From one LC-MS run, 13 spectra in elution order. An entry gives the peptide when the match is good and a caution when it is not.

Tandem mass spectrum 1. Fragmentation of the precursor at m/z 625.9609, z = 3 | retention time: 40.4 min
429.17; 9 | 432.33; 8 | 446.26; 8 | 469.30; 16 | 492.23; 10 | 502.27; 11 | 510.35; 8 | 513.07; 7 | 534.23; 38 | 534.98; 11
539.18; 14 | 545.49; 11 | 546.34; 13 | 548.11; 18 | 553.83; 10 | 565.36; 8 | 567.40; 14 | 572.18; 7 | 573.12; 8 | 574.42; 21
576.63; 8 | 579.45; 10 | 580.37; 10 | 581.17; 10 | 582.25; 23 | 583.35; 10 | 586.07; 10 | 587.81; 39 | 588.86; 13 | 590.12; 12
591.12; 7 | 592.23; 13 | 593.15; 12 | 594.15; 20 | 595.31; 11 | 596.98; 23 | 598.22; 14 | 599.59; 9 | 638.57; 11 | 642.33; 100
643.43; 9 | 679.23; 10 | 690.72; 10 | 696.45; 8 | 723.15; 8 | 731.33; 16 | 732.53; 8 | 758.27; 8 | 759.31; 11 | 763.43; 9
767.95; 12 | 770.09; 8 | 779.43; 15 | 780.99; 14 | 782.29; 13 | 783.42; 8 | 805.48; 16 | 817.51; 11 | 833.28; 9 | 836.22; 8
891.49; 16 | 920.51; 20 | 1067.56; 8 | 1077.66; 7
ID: EIVC(+57.02)VQAGQC(+57.02)GNQIGS(+27.99)K (highly likely)
Precursor error: -0.3 ppm
Backbone bonds with an ion: 10 of 16
Assignments:
432.33 y4
731.33 y7
891.49 y8
446.26 y8^2
510.35 y9^2
574.42 y11^2
638.57 y12^2
767.95 y14^2
817.51 y15^2
502.27 b4
429.17 b8^2
723.15 b13^2
779.43 b14^2
565.36 y11-18^2

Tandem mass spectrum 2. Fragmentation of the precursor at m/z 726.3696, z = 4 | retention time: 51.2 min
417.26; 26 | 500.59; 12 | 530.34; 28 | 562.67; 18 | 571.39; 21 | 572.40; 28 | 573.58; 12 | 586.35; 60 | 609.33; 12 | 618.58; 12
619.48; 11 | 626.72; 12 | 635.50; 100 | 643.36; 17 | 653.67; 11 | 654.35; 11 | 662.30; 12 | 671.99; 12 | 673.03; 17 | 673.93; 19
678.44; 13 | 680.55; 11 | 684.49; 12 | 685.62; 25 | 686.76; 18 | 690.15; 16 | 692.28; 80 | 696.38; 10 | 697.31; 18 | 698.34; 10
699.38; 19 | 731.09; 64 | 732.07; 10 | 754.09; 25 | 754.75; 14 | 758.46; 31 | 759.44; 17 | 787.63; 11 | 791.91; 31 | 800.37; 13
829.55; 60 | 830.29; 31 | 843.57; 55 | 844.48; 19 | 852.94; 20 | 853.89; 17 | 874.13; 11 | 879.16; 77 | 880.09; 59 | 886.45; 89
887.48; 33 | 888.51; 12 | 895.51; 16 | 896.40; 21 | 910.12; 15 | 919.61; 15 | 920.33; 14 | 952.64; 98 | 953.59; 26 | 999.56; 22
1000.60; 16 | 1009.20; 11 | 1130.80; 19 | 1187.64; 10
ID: GFEHPSEVQHQALPQAM(+15.99)LGADILAQAK (almost certain)
Precursor error: +1.7 ppm
Backbone bonds with an ion: 10 of 26
Source protein: RNA helicase (TCDM_04204, V5B1V6)
Taxon: Trypanosoma cruzi
Peptide ends: one end was not made by the enzyme
Assignments:
417.26 y4
530.34 y5
643.36 y6
758.46 y7
829.55 y8
886.45 y9
999.56 y10
609.33 y12^2
731.09 b13^2
843.57 b15^2
879.16 b16^2
586.35 b16^3
952.64 b17^2
635.50 b17^3
1009.20 b18^2
692.28 b19^3
1130.80 b21^2
791.91 b22^3
759.44 y7+i
887.48 y9+i
1000.60 y10+i

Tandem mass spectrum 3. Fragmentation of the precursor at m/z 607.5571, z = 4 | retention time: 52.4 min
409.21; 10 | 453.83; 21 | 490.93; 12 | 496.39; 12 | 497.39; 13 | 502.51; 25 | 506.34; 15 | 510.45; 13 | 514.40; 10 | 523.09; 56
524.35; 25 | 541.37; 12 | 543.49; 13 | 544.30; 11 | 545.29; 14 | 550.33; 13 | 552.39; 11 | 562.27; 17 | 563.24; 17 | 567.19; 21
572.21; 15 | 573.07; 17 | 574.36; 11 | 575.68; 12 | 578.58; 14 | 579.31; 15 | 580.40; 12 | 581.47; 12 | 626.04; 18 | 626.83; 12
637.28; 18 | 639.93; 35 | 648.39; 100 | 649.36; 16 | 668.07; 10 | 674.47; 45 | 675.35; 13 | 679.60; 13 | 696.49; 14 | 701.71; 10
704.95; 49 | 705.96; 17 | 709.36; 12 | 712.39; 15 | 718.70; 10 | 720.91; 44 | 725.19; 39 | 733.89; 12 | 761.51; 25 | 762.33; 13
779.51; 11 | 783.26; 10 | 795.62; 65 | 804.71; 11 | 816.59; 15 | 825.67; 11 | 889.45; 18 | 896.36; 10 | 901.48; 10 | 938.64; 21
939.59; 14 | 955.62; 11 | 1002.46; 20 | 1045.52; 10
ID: (+26.02)-QLFHPEQLISGKEDAANNYAR (more likely than not)
Assignments:
409.21 y3
523.09 y4
637.28 y5
779.51 y7
648.39 y12^2
704.95 y13^2
825.67 y15^2
938.64 y17^2
720.91 y19^3
552.39 b4
453.83 b7^2
510.45 b8^2

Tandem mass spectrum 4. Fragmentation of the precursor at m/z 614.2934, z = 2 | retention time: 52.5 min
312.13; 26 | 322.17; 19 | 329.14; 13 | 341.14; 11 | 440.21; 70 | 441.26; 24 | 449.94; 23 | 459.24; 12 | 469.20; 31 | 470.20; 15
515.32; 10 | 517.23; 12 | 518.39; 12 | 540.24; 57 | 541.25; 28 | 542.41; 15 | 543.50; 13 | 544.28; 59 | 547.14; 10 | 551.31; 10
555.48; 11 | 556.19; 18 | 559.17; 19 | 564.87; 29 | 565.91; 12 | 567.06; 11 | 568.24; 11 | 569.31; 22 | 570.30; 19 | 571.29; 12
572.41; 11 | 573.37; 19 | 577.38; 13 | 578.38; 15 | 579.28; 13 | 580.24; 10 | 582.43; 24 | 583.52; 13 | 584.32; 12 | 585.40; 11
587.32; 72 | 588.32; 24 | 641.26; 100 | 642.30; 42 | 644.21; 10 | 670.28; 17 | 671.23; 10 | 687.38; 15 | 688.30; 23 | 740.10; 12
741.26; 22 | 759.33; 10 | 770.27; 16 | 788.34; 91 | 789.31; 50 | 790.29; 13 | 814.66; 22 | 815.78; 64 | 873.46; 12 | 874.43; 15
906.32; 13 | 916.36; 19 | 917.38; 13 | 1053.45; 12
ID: (+26.02)-VGEQFTAM(+15.99)FR (highly likely)
Precursor error: -2.6 ppm
Backbone bonds with an ion: 7 of 9
Assignments:
322.17 y2
469.20 y3
540.24 y4
641.26 y5
788.34 y6
916.36 y7
312.13 b3
440.21 b4
587.32 b5
688.30 b6
759.33 b7
906.32 b8
1053.45 b9
569.31 b5-18
670.28 b6-18
441.26 b4+i
588.32 b5+i
642.30 y5+i
789.31 y6+i
917.38 y7+i

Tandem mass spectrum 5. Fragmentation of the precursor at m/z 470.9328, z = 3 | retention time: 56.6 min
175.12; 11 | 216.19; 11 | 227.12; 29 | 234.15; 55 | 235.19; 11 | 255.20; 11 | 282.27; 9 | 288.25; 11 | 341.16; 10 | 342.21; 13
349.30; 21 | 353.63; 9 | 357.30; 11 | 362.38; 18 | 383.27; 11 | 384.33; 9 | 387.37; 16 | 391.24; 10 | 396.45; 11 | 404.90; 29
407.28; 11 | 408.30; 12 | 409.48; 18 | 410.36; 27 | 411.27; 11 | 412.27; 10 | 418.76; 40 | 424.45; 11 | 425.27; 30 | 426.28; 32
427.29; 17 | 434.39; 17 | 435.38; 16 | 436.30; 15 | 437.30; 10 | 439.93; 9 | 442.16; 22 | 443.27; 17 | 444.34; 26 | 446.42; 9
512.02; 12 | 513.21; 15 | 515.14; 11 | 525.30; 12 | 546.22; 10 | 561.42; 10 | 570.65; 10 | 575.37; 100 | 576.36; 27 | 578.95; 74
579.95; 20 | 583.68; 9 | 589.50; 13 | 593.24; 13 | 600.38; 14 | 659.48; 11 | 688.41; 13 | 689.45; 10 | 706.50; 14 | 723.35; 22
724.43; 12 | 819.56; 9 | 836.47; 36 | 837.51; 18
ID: (+26.02)-DLKPENLLLDSK (more likely than not)
Assignments:
234.15 y2
349.30 y3
575.37 y5
688.41 y6
578.95 y10^2
255.20 b2
383.27 b3
723.35 b6
362.38 b6^2
836.47 b7
418.76 b7^2
589.50 b10^2
216.19 y2-18
227.12 a2
576.36 y5+i
724.43 b6+i
837.51 b7+i

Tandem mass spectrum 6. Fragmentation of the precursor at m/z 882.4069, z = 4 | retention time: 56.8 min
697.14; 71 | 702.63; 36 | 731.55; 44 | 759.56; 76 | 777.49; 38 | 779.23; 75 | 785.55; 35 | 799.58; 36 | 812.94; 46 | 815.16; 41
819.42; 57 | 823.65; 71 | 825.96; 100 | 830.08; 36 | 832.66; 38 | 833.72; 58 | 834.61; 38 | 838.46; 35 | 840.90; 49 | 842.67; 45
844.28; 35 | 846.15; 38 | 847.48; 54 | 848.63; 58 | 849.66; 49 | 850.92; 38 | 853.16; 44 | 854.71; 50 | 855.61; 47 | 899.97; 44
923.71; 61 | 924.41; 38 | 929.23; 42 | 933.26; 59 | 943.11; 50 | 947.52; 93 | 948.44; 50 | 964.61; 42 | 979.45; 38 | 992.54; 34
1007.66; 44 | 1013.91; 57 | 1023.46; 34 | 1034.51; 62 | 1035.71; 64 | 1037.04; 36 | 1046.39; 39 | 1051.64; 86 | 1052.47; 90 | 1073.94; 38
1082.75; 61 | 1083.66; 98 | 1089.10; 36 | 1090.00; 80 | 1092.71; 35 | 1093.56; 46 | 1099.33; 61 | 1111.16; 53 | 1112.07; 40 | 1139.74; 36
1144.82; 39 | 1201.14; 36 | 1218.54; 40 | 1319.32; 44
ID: KEAESC(+57.02)DC(+57.02)LQGFQIC(+57.02)HSLGGGTGSGMGTLLIS(+27.99)K (about even) / KEAESC(+57.02)DC(+57.02)LQGFQIC(+57.02)HSLGGGTGSGMGT(+27.99)LLISK (less likely) / KEAESC(+57.02)DC(+57.02)LQGFQIC(+57.02)HSLGGGTGS(+27.99)GMGTLLISK (less likely)
Assignments for the first candidate:
702.63 y6
759.56 y7
947.52 y9
1034.51 y10
850.92 y18^2
1093.56 b9
1082.75 b18^2
1111.16 b19^2
1139.74 b20^2
1218.54 b22^2
1319.32 b25^2
1051.64 y21^2 or b30^3
948.44 y9+i

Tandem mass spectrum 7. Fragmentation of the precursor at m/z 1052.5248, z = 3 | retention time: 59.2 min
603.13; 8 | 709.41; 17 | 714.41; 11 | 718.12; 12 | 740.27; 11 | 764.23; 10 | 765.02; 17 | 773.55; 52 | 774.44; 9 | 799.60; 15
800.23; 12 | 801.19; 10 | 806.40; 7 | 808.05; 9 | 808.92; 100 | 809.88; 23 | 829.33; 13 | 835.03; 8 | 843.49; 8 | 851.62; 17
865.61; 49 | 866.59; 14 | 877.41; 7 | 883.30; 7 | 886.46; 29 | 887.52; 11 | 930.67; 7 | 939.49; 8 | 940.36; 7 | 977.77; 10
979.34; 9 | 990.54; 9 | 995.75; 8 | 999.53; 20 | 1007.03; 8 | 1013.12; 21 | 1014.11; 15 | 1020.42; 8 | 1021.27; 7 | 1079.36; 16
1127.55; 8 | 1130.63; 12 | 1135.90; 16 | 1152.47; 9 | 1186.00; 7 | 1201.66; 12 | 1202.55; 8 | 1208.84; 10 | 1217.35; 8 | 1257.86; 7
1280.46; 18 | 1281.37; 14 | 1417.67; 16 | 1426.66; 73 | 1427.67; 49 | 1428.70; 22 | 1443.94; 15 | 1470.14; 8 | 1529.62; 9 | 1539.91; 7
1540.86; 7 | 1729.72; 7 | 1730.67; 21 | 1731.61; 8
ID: (+26.02)-ENGFEHPSEVQHQALPQAMLGADILAQAK (more likely than not)
Assignments:
829.33 y8
886.46 y9
999.53 y10
1130.63 y11
1201.66 y12
1426.66 y14
1539.91 y15
1208.84 y23^2
1443.94 y27^2
603.13 b5
740.27 b6
1152.47 b10
1280.46 b11
1417.67 b12
709.41 b12^2
773.55 b13^2
808.92 b14^2
1729.72 b15
865.61 b15^2
977.77 b17^2
1079.36 b19^2
1135.90 b20^2
1470.14 b27^2
887.52 y9+i
1202.55 y12+i
1281.37 b11+i
1427.67 y14+i
1540.86 y15+i

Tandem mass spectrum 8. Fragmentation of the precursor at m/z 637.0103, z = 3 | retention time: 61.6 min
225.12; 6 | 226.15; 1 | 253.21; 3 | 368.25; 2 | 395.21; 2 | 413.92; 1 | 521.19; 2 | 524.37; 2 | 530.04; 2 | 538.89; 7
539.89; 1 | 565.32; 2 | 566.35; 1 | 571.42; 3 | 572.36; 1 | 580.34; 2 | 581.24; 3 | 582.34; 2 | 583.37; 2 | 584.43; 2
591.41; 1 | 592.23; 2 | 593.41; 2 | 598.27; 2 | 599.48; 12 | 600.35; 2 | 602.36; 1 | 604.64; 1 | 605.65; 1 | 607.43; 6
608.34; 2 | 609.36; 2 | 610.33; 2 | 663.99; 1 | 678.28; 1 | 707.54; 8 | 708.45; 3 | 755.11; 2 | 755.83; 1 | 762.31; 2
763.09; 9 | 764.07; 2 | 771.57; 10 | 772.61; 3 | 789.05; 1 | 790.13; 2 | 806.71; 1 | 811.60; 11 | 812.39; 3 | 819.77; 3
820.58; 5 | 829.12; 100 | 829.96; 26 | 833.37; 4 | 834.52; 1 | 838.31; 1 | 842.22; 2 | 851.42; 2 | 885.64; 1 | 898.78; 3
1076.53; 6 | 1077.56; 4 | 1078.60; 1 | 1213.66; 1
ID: (+26.02)-LLDQSIHPQTIIEGYR (highly likely)
Precursor error: -0.8 ppm
Backbone bonds with an ion: 8 of 15
Source protein: CCT-beta (TCDM_04540, V5BL37)
Taxon: Trypanosoma cruzi
Assignments:
524.37 y4
851.42 y7
1076.53 y9
538.89 y9^2
607.43 y10^2
707.54 y12^2
771.57 y13^2
829.12 y14^2
253.21 b2
580.34 b10^2
571.42 b10-18^2
225.12 a2
1077.56 y9+i

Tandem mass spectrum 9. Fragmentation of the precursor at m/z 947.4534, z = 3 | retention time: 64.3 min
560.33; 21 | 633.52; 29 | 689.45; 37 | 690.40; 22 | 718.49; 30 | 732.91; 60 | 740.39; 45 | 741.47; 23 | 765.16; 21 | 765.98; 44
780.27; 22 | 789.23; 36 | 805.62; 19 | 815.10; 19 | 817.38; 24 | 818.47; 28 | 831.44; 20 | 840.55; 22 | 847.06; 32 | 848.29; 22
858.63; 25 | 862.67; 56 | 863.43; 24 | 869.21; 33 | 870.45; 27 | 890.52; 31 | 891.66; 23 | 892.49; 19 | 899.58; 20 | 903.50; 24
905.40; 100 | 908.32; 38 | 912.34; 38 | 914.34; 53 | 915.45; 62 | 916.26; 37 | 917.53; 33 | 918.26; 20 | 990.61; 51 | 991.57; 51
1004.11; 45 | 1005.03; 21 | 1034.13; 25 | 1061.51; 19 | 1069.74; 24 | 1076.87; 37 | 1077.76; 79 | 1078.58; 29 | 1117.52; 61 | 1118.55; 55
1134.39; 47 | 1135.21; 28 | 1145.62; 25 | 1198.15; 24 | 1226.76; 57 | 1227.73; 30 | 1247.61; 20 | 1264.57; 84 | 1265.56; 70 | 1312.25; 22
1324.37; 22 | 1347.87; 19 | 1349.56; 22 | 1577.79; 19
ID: AGPYGQIFRPDNFIFGQS(+27.99)GAGNNWAK (highly likely)
Precursor error: -2.9 ppm
Backbone bonds with an ion: 11 of 25
Assignments:
817.38 y8
1117.52 y11
1264.57 y12
1004.11 y18^2
1077.76 y19^2
1134.39 y20^2
1198.15 y21^2
1226.76 y22^2
818.47 y22^3
990.61 b9
789.23 b14^2
862.67 b15^2
1076.87 b20^2
1312.25 b24^2
1247.61 y12-17
689.45 y6 or y13^2
1347.87 b25^2 or y24-18^2
1265.56 y12+i

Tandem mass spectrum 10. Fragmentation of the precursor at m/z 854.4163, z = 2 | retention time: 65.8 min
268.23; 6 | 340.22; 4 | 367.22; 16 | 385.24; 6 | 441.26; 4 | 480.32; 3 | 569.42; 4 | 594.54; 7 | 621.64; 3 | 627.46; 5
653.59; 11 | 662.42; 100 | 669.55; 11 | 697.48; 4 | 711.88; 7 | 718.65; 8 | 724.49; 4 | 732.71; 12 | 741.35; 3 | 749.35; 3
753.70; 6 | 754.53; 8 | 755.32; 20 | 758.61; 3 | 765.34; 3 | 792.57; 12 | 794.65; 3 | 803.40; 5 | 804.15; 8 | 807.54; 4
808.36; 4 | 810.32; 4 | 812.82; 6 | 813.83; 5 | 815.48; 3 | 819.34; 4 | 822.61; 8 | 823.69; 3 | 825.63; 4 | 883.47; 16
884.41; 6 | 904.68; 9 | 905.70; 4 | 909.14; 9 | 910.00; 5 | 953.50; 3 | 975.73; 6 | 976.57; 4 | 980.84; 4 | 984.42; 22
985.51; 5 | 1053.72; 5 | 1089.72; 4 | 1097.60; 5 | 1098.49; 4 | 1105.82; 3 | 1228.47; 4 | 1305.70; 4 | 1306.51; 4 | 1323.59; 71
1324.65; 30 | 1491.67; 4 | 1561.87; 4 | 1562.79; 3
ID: (+27.99)-GLSVPELTQQM(+15.99)FDAK (more likely than not) / GLS(+27.99)VPELTQQM(+15.99)FDAK (less likely)
Assignments for the first candidate:
480.32 y4
755.32 y6
883.47 y7
984.42 y8
1097.60 y9
1323.59 y11
662.42 y11^2
711.88 y12^2
385.24 b4
724.49 b7
953.50 b9
1228.47 b11
1306.51 y11-17
653.59 y11-18^2
1491.67 y13-18
268.23 b3-18
367.22 b4-18
807.54 b8-18
884.41 y7+i
985.51 y8+i
1098.49 y9+i
1324.65 y11+i

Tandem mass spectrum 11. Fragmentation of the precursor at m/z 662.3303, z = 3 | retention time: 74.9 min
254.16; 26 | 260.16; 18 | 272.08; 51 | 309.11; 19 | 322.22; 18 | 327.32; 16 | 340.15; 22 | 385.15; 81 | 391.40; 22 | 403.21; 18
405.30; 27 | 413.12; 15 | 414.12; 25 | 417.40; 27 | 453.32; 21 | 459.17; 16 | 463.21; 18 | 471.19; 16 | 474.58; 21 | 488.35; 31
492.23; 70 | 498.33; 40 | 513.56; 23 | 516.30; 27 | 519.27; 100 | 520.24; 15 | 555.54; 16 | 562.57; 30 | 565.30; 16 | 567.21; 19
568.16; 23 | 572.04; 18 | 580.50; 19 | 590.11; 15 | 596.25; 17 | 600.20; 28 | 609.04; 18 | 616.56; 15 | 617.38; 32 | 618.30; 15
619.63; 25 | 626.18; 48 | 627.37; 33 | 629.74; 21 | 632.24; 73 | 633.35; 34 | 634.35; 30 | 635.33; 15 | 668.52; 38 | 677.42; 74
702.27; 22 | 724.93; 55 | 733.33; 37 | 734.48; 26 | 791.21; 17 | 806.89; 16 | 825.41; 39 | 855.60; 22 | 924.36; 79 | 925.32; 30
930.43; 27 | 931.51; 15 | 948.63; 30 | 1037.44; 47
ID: S(+27.99)IHDALC(+57.02)VISQTINETR (about even) / (+27.99)-SIHDALC(+57.02)VISQTINETR (less likely)
Assignments for the first candidate:
405.30 y3
260.16 y4^2
632.24 y5
733.33 y6
825.41 b7
413.12 b7^2
924.36 b8
1037.44 b9
677.42 b12^2
855.60 b15^2
930.43 y8-18
724.93 b13-18^2
463.21 b8^2 or b4-18
519.27 y4 or b9^2
633.35 y5+i
925.32 b8+i
931.51 y8-18+i

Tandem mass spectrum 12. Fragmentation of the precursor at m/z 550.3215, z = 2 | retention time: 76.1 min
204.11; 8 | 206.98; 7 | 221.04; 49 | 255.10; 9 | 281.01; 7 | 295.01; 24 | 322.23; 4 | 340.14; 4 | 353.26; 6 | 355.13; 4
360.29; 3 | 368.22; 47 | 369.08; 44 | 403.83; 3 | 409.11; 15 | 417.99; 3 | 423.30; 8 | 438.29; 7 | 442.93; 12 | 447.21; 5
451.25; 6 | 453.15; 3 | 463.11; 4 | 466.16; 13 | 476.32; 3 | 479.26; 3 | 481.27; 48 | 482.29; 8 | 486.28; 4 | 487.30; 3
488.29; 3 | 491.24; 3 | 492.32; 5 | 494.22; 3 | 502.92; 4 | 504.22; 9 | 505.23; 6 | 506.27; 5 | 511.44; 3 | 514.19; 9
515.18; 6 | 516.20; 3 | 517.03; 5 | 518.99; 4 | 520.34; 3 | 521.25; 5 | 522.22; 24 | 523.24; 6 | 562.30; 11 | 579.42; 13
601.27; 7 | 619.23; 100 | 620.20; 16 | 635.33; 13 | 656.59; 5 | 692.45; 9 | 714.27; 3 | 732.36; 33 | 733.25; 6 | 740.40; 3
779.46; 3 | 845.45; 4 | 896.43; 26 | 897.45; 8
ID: (+42.01)-IIVIGDSGVGK (highly likely)
Precursor error: -0.0 ppm
Backbone bonds with an ion: 6 of 10
Source protein: Rab1 small GTP-binding protein (TCDM_03326, V5DKQ7)
Taxon: Trypanosoma cruzi
Assignments:
204.11 y2
360.29 y4
447.21 y5
562.30 y6
619.23 y7
732.36 y8
368.22 b3
481.27 b4
740.40 b7
896.43 b9
601.27 y7-18
714.27 y8-18
520.34 b5-18
635.33 b6-18
779.46 b8-18
340.14 a3
482.29 b4+i
620.20 y7+i
733.25 y8+i
897.45 b9+i

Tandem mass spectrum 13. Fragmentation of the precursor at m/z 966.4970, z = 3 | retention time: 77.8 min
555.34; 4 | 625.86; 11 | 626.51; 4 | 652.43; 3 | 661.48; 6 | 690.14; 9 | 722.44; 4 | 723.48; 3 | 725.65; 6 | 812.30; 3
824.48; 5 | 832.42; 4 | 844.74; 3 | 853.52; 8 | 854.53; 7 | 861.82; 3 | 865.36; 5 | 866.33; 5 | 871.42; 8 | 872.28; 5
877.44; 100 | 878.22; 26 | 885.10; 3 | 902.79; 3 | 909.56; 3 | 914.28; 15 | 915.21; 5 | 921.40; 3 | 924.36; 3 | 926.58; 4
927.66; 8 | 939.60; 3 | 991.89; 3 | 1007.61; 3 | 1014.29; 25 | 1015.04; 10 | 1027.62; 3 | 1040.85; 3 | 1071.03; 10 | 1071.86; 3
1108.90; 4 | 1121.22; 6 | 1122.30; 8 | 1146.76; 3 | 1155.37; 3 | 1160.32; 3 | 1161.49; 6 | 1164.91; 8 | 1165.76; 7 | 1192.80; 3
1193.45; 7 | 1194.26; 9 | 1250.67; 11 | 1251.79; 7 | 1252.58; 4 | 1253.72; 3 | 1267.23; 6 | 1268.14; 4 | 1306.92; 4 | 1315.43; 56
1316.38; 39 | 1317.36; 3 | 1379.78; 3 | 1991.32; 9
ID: (+26.02)-ELPFGSTLSLYDVAGAPGVAADLSHIDR (less likely)
Assignments:
926.58 y8
1250.67 y12
625.86 y12^2
661.48 y13^2
690.14 y14^2
725.65 y15^2
832.42 y17^2
914.28 y18^2
1014.29 y20^2
1121.22 y22^2
1164.91 y23^2
1193.45 y24^2
1315.43 y26^2
877.44 y26^3
871.42 b8
722.44 y6-18
853.52 b8-18
1071.03 y21^2 or b22-18^2
872.28 b8+i
1251.79 y12+i

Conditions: Taxon: Trypanosoma cruzi Dm28c. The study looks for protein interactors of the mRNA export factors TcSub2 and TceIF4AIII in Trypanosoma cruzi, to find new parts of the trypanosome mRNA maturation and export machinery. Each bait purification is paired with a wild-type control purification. Sample conditions: strain: Dm28c; treatment: pull-down bait TcSub2. Peptides were generated by digestion with trypsin. Measurements were performed with LTQ Orbitrap XL ETD as the instrument. Fragments were measured at unit resolution, so match them within 0.5 m/z.